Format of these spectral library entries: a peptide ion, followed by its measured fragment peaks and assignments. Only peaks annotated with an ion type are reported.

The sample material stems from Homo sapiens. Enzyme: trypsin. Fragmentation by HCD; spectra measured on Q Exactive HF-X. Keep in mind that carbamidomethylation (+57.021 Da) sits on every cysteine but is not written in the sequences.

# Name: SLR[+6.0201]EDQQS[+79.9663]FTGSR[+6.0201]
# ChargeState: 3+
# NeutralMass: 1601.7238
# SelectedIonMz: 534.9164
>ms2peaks
321.668/34 <y6-H3PO4²⁺>
325.193/60 <y3>
426.241/98 <y4>
573.311/33 <y5>
607.319/100 <b5>
642.333/41 <y6-H3PO4>
735.371/47 <b6>
932.448/24 <b8-H3PO4>
END
Confidence in the match: secure